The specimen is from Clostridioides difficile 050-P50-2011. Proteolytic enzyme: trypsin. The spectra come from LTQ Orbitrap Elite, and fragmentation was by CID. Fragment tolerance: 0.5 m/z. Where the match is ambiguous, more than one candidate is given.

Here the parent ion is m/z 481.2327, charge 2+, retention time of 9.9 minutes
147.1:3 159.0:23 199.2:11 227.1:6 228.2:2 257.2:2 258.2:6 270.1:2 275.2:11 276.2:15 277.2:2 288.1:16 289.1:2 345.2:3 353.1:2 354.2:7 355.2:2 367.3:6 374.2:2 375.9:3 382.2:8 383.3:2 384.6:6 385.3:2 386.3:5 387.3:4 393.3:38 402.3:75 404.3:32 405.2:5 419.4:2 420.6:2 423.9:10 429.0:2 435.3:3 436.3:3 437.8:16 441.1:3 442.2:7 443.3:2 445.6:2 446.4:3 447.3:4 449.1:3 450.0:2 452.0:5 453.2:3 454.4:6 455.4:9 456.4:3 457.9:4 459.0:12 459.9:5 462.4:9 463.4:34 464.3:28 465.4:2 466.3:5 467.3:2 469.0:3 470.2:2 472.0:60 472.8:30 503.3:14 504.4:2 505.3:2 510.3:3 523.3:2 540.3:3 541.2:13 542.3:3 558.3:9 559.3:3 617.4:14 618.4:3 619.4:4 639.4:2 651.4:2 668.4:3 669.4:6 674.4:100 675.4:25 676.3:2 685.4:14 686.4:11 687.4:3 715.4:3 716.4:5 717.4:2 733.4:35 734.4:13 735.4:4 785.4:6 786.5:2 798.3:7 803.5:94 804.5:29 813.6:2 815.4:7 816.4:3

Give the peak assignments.
147.1 (y1 +K); 276.2 (y2 +E); 404.3 (y3 +Q); 503.3 (y4 +V); 617.4 (y5 +N); 674.4 (y6 +G); 803.5 (y7 +E); 402.3 (y7²⁺); 437.8 (y8²⁺ +A); 159.0 (b2 +SA); 288.1 (b3 +E); 345.2 (b4 +G); 558.3 (b6 +NV); 686.4 (b7 +Q); 815.4 (b8 +E); 258.2 (y2-H2O); 785.4 (y7-H2O); 442.2 (b5-NH3); 540.3 (b6-H2O); 541.2 (b6-NH3); 668.4 (b7-H2O); 669.4 (b7-NH3); 798.3 (b8-NH3); 472.0 (precursor-H2O²⁺); 405.2 (y3 isotope); 443.3 (b5-NH3 isotope); 504.4 (y4 isotope); 542.3 (b6-NH3 isotope); 559.3 (b6 isotope); 618.4 (y5 isotope); 675.4 (y6 isotope); 687.4 (b7 isotope); 786.5 (y7-H2O isotope); 804.5 (y7 isotope); 816.4 (b8 isotope)

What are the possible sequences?
SAEGNVQEK [0.99]

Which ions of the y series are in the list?
y1, y2, y3, y4, y5, y6, y7 and y8.

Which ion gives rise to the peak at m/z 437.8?
Assignment for m/z 437.8: y8²⁺, i.e. the last 8 residues (AEGNVQEK), charge 2+.

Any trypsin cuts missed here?
No, none.